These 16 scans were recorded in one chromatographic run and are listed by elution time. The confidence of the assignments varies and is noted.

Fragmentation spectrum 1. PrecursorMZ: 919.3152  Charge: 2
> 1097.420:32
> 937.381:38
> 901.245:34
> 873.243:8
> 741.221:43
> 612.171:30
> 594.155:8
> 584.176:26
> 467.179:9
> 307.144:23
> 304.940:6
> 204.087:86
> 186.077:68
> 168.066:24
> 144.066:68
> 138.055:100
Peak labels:
| m/z | ion |
|---|---|
| 307.144 | y_2 +C[+57.0215]K |
| 467.179 | y_3 +C[+57.0215] |
| 937.381 | y_8 |
| 1097.420 | y_9 +C[+57.0215] |
| 612.171 | b_5 |
| 741.221 | b_6 +E |
| 901.245 | b_7 +C[+57.0215] |
| 594.155 | b_5-H2O |
| 584.176 | a_5 |
Best candidate: C[+39.9949]DESHEC[+57.0215]PTGNTC[+57.0215]C[+57.0215]K, very weak, 35%; alternatively something else, moderate, 65%
Measured neutral mass: 1836.616 Da

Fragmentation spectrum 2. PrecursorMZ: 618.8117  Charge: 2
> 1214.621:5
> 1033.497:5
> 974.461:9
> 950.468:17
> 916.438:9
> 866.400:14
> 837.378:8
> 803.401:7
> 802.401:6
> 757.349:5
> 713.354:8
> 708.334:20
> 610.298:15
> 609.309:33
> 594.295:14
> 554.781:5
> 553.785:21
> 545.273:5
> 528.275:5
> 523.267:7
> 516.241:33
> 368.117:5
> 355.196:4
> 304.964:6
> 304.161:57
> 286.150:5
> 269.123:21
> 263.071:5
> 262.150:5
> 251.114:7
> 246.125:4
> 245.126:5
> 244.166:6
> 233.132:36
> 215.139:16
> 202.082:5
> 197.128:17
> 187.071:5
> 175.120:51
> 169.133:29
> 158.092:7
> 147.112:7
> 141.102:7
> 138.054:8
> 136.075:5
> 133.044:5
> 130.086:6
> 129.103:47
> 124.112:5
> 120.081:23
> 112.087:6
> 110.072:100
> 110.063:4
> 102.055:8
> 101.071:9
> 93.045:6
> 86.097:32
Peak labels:
| m/z | ion |
|---|---|
| 175.120 | y_1 +R |
| 262.150 | y_2 +S |
| 523.267 | y_4 +FN |
| 594.295 | y_5 +A |
| 708.334 | y_6 +N |
| 837.378 | y_7 +E |
| 950.468 | y_8 +L |
| 553.785 | y_9(2+) +R |
| 286.150 | b_2 +ER |
| 528.275 | b_4 +LE |
| 713.354 | b_6 +NA |
| 974.461 | b_8 +FN |
| 158.092 | y_1-NH3 |
| 245.126 | y_2-NH3 |
| 545.273 | y_9-NH3(2+) |
| 269.123 | b_2-NH3 |
| 102.055 | a_1 |
| 609.309 | precursor-H2O(2+) |
| 86.097 | L/I immonium |
| 112.087 | R-NH3 immonium |
| 120.081 | F immonium |
Best candidate: ERLENAFNSR via the M+1 peak, very strong, 99%
Molecular formula: C51H82N18O18
Calculated monoisotopic mass: 1234.6054 Da
Matched intensity: 37%
Bond coverage: 8 of 9
Measured neutral mass: 1235.609 Da (M+1 peak)

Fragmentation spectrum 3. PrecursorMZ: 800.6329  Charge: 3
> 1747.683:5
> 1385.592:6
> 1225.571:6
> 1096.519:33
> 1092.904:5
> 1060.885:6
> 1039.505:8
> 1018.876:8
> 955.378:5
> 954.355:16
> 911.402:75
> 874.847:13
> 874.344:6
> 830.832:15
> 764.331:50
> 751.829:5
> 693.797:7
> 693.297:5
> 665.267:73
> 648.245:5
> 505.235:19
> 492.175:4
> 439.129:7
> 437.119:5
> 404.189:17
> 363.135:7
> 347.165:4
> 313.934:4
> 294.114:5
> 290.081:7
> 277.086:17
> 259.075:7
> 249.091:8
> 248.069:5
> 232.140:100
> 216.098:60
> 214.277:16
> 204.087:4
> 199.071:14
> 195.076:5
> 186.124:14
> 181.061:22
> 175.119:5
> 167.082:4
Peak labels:
| m/z | ion |
|---|---|
| 175.119 | y_1 +R |
| 232.140 | y_2 +G |
| 347.165 | y_3 +D |
| 404.189 | y_4 +G |
| 505.235 | y_5 +T |
| 665.267 | y_6 +C[+57.0215] |
| 1385.592 | y_12 |
| 693.297 | y_12(2+) |
| 830.832 | y_14(2+) +C[+57.0215]D |
| 1747.683 | y_15 +S |
| 874.344 | y_15(2+) |
| 954.355 | y_16(2+) +C[+57.0215] |
| 1018.876 | y_17(2+) +E |
| 216.098 | b_2 +SQ |
| 363.135 | b_3 +M[+15.9949] |
| 492.175 | b_4 +E |
| 648.245 | y_6-NH3 |
| 199.071 | b_2-NH3 |
| 248.069 | C[+57.0215]S internal |
| 249.091 | M[+15.9949]E-CO internal |
| 259.075 | M[+15.9949]E-H2O internal |
| 277.086 | M[+15.9949]E internal |
| 290.081 | EC[+57.0215] internal |
| 437.119 | M[+15.9949]EC[+57.0215] internal |
| 693.797 | y_12(2+)+i |
| 874.847 | y_15(2+)+i |
Best candidate: SQM[+15.9949]EC[+57.0215]SC[+57.0215]DC[+57.0215]EGRFAC[+57.0215]TGDGR via the M+1 peak, strong, 90%
Molecular formula: C88H139N31O38S5
Calculated monoisotopic mass: 2397.8501 Da
Matched intensity: 62%
Bond coverage: 12 of 19
Measured neutral mass: 2398.877 Da (M+1 peak)

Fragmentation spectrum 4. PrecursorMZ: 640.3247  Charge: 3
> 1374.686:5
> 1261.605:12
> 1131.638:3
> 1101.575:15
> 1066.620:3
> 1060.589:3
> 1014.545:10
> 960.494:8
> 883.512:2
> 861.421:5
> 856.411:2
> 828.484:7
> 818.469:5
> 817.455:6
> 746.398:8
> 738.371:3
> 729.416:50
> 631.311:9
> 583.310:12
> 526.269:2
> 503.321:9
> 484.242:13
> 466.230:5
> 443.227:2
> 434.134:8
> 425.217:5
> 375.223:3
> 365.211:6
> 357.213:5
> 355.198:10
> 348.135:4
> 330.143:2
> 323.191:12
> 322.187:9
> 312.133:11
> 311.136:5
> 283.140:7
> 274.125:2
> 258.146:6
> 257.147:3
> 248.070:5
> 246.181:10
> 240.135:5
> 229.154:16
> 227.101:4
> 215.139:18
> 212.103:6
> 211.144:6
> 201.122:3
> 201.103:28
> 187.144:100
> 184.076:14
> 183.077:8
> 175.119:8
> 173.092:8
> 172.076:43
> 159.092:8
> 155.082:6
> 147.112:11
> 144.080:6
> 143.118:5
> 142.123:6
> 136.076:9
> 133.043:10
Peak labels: -
Best candidate: no peptide assigned
Measured neutral mass: 1917.952 Da

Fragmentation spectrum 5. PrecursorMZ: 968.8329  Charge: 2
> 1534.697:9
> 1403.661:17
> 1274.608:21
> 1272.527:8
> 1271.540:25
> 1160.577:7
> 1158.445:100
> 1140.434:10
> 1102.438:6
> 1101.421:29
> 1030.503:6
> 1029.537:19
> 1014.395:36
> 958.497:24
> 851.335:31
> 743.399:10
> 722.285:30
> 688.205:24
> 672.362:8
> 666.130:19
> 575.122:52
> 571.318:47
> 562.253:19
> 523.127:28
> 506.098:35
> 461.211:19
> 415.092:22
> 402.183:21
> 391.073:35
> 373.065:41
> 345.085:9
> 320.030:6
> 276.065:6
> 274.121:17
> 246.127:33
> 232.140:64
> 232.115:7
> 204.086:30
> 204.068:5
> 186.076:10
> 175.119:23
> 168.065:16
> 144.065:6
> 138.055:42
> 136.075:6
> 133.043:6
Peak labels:
| m/z | ion |
|---|---|
| 175.119 | y_1 +R |
| 232.140 | y_2 +G |
| 461.211 | y_5 +GGD |
| 562.253 | y_6 +T |
| 722.285 | y_7 +C[+57.0215] |
| 851.335 | y_8 +E |
| 1014.395 | y_9 +Y |
| 1101.421 | y_10 +S |
| 1158.445 | y_11 +G |
| 1271.540 | y_12 +L |
| 391.073 | b_3 +C[+39.9949]SC[+57.0215] |
| 506.098 | b_4 +D |
| 666.130 | b_5 +C[+57.0215] |
| 1140.434 | y_11-H2O |
| 373.065 | b_3-H2O |
| 246.127 | C[+57.0215]L-CO internal |
| 274.121 | C[+57.0215]L internal |
| 276.065 | C[+57.0215]D internal |
| 523.127 | SC[+57.0215]DC[+57.0215] internal |
| 133.043 | C(cam) immonium |
| 136.075 | Y immonium |
Best candidate: C[+39.9949]SC[+57.0215]DC[+57.0215]LGSYEC[+57.0215]TGGDGR, moderate, 75%; alternatively something else, very weak, 25%
Measured neutral mass: 1935.651 Da

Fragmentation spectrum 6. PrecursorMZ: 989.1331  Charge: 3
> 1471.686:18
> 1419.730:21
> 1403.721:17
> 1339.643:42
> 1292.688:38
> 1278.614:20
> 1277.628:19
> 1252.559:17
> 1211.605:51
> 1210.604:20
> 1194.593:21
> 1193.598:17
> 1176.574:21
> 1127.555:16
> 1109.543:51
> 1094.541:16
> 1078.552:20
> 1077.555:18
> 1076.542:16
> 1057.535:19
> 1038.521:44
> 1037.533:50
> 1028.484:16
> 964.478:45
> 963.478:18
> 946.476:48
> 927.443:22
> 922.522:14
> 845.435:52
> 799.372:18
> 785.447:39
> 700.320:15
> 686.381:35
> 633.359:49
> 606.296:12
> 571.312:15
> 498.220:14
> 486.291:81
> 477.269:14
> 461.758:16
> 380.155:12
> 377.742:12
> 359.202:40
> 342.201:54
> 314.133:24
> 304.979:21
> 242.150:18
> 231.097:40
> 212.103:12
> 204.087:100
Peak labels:
| m/z | ion |
|---|---|
| 486.291 | y_4 |
| 633.359 | y_5 +F |
| 845.435 | y_7 +PD |
| 946.476 | y_8 +T |
| 1176.574 | y_10 +TE |
| 1277.628 | y_11 +T |
| 314.133 | b_3 +PSE |
| 700.320 | b_6 +KEE |
| 799.372 | b_7 +V |
| 927.443 | b_8 +Q |
| 1028.484 | b_9 +T |
| 1127.555 | b_10 +V |
| 1057.535 | y_9-H2O |
| 1109.543 | b_10-H2O |
| 1210.604 | b_11-H2O |
| 606.296 | b_11-NH3(2+) |
| 1339.643 | b_12-H2O |
Best candidate: PSEKEEVQTVTETTETTETPDFPEIK, strong, 90%
Molecular formula: C127H201N29O52
Calculated monoisotopic mass: 2964.3975 Da
Matched intensity: 37%
Bond coverage: 12 of 25
Measured neutral mass: 2964.377 Da

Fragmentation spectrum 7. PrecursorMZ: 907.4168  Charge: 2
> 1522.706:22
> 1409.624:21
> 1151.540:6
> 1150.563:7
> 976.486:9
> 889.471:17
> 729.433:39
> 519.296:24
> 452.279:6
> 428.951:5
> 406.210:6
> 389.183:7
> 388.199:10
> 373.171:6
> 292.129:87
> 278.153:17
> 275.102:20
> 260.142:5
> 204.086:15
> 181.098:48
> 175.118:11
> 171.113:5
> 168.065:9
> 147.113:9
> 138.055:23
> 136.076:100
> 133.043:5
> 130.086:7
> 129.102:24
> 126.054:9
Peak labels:
| m/z | ion |
|---|---|
| 147.113 | y_1 +K |
| 278.153 | y_2 +M |
| 406.210 | y_3 +Q |
| 519.296 | y_4 +L |
| 729.433 | y_6 +PI |
| 889.471 | y_7 +C[+57.0215] |
| 976.486 | y_8 +S |
| 1409.624 | y_12 |
| 1522.706 | y_13 +L |
| 292.129 | b_2 +YQ |
| 129.102 | y_1-H2O |
| 130.086 | y_1-NH3 |
| 260.142 | y_2-H2O |
| 388.199 | y_3-H2O |
| 389.183 | y_3-NH3 |
| 275.102 | b_2-NH3 |
| 171.113 | LG internal |
| 373.171 | LGSD internal |
| 133.043 | C(cam) immonium |
| 136.076 | Y immonium |
Best candidate: YQLGSDC[+71.0371]SC[+57.0215]PILQMK, moderate, 70%; alternatively something else, very weak, 30%
Measured neutral mass: 1812.819 Da

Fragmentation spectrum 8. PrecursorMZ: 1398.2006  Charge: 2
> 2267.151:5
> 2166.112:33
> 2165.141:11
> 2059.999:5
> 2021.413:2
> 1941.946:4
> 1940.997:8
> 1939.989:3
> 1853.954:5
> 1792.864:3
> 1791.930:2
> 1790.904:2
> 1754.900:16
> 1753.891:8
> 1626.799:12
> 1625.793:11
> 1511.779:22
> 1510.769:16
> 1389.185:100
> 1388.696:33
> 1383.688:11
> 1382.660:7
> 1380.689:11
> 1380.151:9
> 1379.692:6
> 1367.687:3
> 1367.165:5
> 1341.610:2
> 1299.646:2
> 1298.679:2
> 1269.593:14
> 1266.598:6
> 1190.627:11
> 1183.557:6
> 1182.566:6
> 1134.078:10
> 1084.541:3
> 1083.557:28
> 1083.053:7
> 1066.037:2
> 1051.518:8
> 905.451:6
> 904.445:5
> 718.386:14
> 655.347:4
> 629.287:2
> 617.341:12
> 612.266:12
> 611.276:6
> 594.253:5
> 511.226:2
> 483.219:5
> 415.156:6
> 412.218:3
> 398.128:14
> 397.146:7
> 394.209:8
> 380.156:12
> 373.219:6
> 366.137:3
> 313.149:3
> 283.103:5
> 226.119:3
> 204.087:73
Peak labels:
| m/z | ion |
|---|---|
| 373.219 | y_3 +PTR |
| 617.341 | y_5 +PF |
| 718.386 | y_6 +T |
| 904.445 | y_8 +GE |
| 1051.518 | y_9 +F |
| 1182.566 | y_10 +M |
| 1269.593 | y_11 +S |
| 1382.660 | y_12 +L |
| 1510.769 | y_13 +K |
| 1625.793 | y_14 +D |
| 1753.891 | y_15 +K |
| 1939.989 | y_17 +SV |
| 2166.112 | y_19 +PQ[+0.9840] |
| 1083.557 | y_19(2+) |
| 2267.151 | y_20 +T |
| 1134.078 | y_20(2+) |
| 1190.627 | y_21(2+) +I |
| 415.156 | b_4 |
| 629.287 | b_6 +IT |
| 283.103 | b_3-NH3 |
| 397.146 | b_4-H2O |
| 398.128 | b_4-NH3 |
| 611.276 | b_6-H2O |
| 612.266 | b_6-NH3 |
| 1266.598 | b_12-H2O |
| 1388.696 | precursor-H2O(2+) |
| 1389.185 | precursor-NH3(2+) |
| 905.451 | y_8+i |
| 1511.779 | y_13+i |
| 1626.799 | y_14+i |
| 1754.900 | y_15+i |
| 1940.997 | y_17+i |
Best candidate: QGNDITPQ[+0.9840]SVKDKLSMFGETPFPTR via the M+1 peak, moderate, 75%; alternatively QGNDITPQSVKDKLSMFGETPFPTR via the M+2 peak, very weak, 15%
Deamidation and a 13C precursor both add about 1 Da.
Measured neutral mass: 2794.387 Da (M+1 peak)

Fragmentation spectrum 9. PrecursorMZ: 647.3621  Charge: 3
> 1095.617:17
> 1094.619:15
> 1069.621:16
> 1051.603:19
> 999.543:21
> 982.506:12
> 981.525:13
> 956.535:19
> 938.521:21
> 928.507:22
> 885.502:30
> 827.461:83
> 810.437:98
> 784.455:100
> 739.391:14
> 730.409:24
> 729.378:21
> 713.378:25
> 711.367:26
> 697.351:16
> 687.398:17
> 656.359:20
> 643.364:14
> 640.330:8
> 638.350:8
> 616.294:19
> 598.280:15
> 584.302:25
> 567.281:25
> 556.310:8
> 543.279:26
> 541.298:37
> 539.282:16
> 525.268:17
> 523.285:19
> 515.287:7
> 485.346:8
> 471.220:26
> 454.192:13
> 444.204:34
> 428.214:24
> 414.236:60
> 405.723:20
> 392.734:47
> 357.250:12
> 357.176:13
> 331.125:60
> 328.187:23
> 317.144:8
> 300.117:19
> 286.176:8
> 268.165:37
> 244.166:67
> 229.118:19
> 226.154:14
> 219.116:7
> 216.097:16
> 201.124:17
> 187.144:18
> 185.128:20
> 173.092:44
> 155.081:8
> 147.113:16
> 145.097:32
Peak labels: -
Best candidate: no peptide assigned
Measured neutral mass: 1939.064 Da

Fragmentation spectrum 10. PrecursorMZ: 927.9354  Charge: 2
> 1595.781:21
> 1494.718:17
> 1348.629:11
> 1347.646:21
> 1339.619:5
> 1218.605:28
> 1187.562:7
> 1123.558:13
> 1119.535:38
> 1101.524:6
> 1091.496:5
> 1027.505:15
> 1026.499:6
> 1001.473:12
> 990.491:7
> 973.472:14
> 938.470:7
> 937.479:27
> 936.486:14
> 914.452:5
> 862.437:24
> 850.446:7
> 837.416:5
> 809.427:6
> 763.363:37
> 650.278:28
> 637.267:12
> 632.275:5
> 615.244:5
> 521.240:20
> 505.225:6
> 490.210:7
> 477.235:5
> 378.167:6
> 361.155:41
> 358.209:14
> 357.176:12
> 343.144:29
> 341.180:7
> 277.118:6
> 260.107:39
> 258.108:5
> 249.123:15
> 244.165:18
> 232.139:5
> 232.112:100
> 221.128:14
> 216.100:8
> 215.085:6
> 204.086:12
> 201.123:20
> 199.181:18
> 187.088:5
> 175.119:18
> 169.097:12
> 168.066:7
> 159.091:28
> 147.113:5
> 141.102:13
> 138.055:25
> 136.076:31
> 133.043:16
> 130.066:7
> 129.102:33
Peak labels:
| m/z | ion |
|---|---|
| 147.113 | y_1 +K |
| 244.165 | y_2 +P |
| 358.209 | y_3 +N |
| 521.240 | y_4 +M[+31.9898] |
| 650.278 | y_5 +E |
| 763.363 | y_6 +I |
| 862.437 | y_7 +V |
| 990.491 | y_8 +Q |
| 1119.535 | y_9 +E |
| 1218.605 | y_10 +V |
| 1347.646 | y_11 +E |
| 1494.718 | y_12 +F |
| 1595.781 | y_13 +T |
| 260.107 | b_2 +C[+57.0215]V |
| 361.155 | b_3 +T |
| 637.267 | b_5 +FE |
| 129.102 | y_1-H2O |
| 341.180 | y_3-NH3 |
| 632.275 | y_5-H2O |
| 973.472 | y_8-NH3 |
| 1101.524 | y_9-H2O |
| 343.144 | b_3-H2O |
| 490.210 | b_4-H2O |
| 133.043 | a_1 |
| 232.112 | a_2 |
| 201.123 | VT internal |
| 221.128 | TF-CO internal |
| 249.123 | TF internal |
| 258.108 | EQ internal |
| 277.118 | FE internal |
| 357.176 | VEQ internal |
| 378.167 | TFE internal |
| 477.235 | VTFE internal |
Best candidate: C[+57.0215]VTFEVEQVIEM[+31.9898]NPK, strong, 90%
Molecular formula: C79H127N19O28S2
Calculated monoisotopic mass: 1853.8539 Da
Matched intensity: 65%
Bond coverage: 13 of 14
Measured neutral mass: 1853.856 Da

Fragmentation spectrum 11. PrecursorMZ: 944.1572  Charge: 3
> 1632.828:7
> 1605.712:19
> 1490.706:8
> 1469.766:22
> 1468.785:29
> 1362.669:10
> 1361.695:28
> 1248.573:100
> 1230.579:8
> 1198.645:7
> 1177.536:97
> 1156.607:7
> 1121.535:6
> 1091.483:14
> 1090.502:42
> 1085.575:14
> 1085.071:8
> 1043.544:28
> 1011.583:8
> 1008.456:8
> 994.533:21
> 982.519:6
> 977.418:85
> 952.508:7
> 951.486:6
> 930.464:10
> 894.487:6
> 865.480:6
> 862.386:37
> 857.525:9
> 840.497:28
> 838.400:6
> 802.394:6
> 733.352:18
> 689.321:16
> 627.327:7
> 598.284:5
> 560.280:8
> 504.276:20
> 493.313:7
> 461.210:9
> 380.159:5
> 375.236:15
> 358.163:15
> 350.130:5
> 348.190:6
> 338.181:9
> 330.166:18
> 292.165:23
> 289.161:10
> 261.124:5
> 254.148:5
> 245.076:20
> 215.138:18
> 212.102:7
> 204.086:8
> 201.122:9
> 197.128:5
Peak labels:
| m/z | ion |
|---|---|
| 289.161 | y_2 +NR |
| 461.210 | y_4 +GD |
| 560.280 | y_5 +V |
| 689.321 | y_6 +E |
| 802.394 | y_7 +I |
| 930.464 | y_8 +Q |
| 1043.544 | y_9 +L |
| 1469.766 | y_13 |
| 1632.828 | y_14 +Y |
| 1085.575 | b_10 |
| 1198.645 | b_11 +I |
| 1361.695 | b_12 +Y |
Best candidate: VKPVDNTAPYIYPN[+0.9840]TLLQIEVGDNR, strong, 90%
Molecular formula: C127H200N32O41
Calculated monoisotopic mass: 2829.4549 Da
Matched intensity: 17%
Bond coverage: 10 of 24
Measured neutral mass: 2829.450 Da

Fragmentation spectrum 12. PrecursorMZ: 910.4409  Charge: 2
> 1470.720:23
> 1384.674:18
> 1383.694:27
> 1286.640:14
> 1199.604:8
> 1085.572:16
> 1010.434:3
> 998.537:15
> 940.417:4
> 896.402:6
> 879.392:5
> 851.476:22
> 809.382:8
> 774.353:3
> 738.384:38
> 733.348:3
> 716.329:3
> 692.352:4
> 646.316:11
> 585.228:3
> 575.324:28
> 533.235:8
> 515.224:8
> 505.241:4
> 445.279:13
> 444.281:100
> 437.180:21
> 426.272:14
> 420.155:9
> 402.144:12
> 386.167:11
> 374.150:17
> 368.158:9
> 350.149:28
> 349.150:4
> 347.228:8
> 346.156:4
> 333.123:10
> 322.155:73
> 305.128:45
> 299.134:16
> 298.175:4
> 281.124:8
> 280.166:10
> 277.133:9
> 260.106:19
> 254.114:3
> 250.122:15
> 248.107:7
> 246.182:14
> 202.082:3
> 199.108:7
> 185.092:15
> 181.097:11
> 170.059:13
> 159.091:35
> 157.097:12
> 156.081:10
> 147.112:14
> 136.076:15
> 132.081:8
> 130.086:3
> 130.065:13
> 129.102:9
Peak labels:
| m/z | ion |
|---|---|
| 147.112 | y_1 +K |
| 246.182 | y_2 +V |
| 347.228 | y_3 +T |
| 444.281 | y_4 +P |
| 575.324 | y_5 +M |
| 738.384 | y_6 +Y |
| 851.476 | y_7 +I |
| 998.537 | y_8 +F |
| 1085.572 | y_9 +S |
| 1199.604 | y_10 +N |
| 1286.640 | y_11 +S |
| 1383.694 | y_12 +P |
| 692.352 | y_12(2+) |
| 1470.720 | y_13 +S |
| 350.149 | b_2 +WY |
| 437.180 | b_3 +S |
| 129.102 | y_1-H2O |
| 130.086 | y_1-NH3 |
| 426.272 | y_4-H2O |
| 322.155 | a_2 |
| 157.097 | SP-CO internal |
| 181.097 | PT-H2O internal |
| 185.092 | SP internal |
| 199.108 | PT internal |
| 202.082 | SN internal |
| 280.166 | PTV-H2O internal |
| 281.124 | PSN-H2O internal |
| 298.175 | PTV internal |
| 299.134 | PSN internal |
| 349.150 | NSF internal |
| 386.167 | SPSN internal |
| 533.235 | PSNSF internal |
| 646.316 | PSNSFI internal |
| 136.076 | Y immonium |
| 159.091 | W immonium |
Best candidate: WYSPSNSFIYMPTVK, moderate, 75%; alternatively something else, very weak, 25%
Measured neutral mass: 1818.867 Da

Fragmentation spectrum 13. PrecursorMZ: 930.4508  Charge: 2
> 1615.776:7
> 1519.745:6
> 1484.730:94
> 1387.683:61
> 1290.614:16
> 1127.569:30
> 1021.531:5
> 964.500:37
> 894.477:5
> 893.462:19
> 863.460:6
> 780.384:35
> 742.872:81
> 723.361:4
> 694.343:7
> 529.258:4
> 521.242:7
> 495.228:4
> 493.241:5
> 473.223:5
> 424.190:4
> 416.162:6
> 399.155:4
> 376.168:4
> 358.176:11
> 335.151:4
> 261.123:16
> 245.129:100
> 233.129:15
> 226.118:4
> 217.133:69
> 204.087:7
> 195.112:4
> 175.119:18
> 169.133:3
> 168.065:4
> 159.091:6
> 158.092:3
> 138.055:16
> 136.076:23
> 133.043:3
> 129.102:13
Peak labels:
| m/z | ion |
|---|---|
| 175.119 | y_1 +R |
| 335.151 | y_2 +C[+57.0215] |
| 723.361 | y_5 +FQL |
| 780.384 | y_6 +G |
| 893.462 | y_7 +L |
| 964.500 | y_8 +A |
| 1127.569 | y_9 +Y |
| 1290.614 | y_10 +Y |
| 1387.683 | y_11 +P |
| 694.343 | y_11(2+) |
| 1484.730 | y_12 +P |
| 742.872 | y_12(2+) |
| 1615.776 | y_13 +M |
| 245.129 | b_2 +PF |
| 376.168 | b_3 +M |
| 473.223 | b_4 +P |
| 158.092 | y_1-NH3 |
| 217.133 | a_2 |
| 195.112 | PP internal |
| 233.129 | PY-CO internal |
| 261.123 | PY internal |
| 358.176 | PPY internal |
| 521.242 | PPYY internal |
| 133.043 | C(cam) immonium |
| 136.076 | Y immonium |
Best candidate: PFMPPYYALGFQLC[+57.0215]R, strong, 90%
Molecular formula: C89H126N20O20S2
Calculated monoisotopic mass: 1858.8899 Da
Matched intensity: 87%
Bond coverage: 11 of 14
Measured neutral mass: 1858.887 Da

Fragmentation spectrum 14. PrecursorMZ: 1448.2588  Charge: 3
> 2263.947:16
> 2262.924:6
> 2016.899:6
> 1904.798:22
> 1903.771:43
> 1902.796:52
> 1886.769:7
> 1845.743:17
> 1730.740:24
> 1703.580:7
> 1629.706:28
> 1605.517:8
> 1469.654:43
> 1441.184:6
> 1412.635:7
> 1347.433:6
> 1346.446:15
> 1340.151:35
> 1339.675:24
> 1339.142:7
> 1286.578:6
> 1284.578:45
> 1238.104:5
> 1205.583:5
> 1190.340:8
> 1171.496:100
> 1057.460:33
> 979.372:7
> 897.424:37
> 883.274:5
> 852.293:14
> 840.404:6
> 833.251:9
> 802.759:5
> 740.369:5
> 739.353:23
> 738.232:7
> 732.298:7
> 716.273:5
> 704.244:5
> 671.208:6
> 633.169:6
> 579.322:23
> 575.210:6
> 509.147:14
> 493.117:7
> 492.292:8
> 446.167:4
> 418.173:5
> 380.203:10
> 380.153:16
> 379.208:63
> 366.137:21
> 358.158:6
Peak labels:
| m/z | ion |
|---|---|
| 379.208 | y_3 +FGR |
| 492.292 | y_4 +I |
| 579.322 | y_5 +S |
| 739.353 | y_6 +C[+57.0215] |
| 840.404 | y_7 +T |
| 897.424 | y_8 +G |
| 1057.460 | y_9 +C[+57.0215] |
| 1171.496 | y_10 +N |
| 1284.578 | y_11 +I |
| 1412.635 | y_12 +Q |
| 1469.654 | y_13 +G |
| 1629.706 | y_14 +C[+57.0215] |
| 1730.740 | y_15 +T |
| 1845.743 | y_16 +D |
| 1902.796 | y_17 +G |
| 2262.924 | y_20 +SC[+57.0215]I |
| 493.117 | b_4 |
| 1190.340 | b_10 |
| 1346.446 | b_12 +GV |
| 1703.580 | b_15 +EEV |
| 633.169 | b_6-H2O |
| 883.274 | b_8-H2O |
| 358.158 | VEE internal |
| 418.173 | SC[+57.0215]IG internal |
| 446.167 | C[+57.0215]EGV internal |
| 2263.947 | y_20+i |
Best candidate: C[+57.0215]GC[+57.0215]DGTSYC[+57.0215]EGVEEVIYVSC[+57.0215]IGDTC[+57.0215]GQINC[+57.0215]GTC[+57.0215]SIFGR via the M+2 peak, very strong, 99%
Molecular formula: C174H270N50O66S7
Calculated monoisotopic mass: 4339.7353 Da
Matched intensity: 65%
Bond coverage: 20 of 37
Measured neutral mass: 4341.755 Da (M+2 peak)

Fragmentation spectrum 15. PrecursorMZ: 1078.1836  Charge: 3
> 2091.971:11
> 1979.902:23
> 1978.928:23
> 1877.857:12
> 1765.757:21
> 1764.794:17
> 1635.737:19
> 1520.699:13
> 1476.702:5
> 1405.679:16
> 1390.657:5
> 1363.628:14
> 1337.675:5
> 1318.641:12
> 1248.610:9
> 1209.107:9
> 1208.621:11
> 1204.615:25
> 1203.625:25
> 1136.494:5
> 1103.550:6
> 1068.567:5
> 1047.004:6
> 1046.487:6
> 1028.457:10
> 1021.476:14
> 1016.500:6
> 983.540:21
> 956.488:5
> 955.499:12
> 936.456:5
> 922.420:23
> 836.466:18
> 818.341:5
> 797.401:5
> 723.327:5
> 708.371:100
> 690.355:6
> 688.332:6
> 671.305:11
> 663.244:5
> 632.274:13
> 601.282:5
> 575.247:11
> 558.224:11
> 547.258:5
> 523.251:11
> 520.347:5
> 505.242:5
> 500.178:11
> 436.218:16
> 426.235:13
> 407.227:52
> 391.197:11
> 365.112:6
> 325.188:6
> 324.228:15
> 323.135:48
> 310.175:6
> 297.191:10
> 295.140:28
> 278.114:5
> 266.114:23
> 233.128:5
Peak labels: -
Best candidate: unassigned
Measured neutral mass: 3231.529 Da

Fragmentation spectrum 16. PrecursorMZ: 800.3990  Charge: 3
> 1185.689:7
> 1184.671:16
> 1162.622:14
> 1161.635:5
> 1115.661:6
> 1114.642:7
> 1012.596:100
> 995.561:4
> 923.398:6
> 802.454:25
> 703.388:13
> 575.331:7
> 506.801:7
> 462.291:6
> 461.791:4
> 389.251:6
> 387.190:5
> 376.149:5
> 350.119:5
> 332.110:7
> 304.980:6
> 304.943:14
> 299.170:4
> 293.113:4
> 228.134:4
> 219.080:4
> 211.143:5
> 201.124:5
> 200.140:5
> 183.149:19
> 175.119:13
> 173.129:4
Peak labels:
| m/z | ion |
|---|---|
| 175.119 | y_1 +R |
| 389.251 | y_3 +LT |
| 575.331 | y_4 +W |
| 703.388 | y_5 +Q |
| 802.454 | y_6 +V |
| 1012.596 | y_8 +PI |
| 506.801 | y_8(2+) |
| 1184.671 | y_10 +TA |
| 219.080 | b_2 +MS |
| 350.119 | b_3 +M |
| 923.398 | b_10 |
| 995.561 | y_8-NH3 |
| 332.110 | b_3-H2O |
| 183.149 | PI-CO internal |
| 200.140 | VQ-CO internal |
| 211.143 | PI internal |
| 228.134 | VQ internal |
| 293.113 | YE internal |
Best candidate: MSMLTSSGGAYETAPIVQWLTR, strong, 90%
Molecular formula: C105H167N27O33S2
Calculated monoisotopic mass: 2398.1661 Da
Matched intensity: 73%
Bond coverage: 10 of 21
Measured neutral mass: 2398.175 Da

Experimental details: Species sampled: Dreissena polymorpha. Proteins were proteolysed with trypsin. Spectra from Q Exactive HF.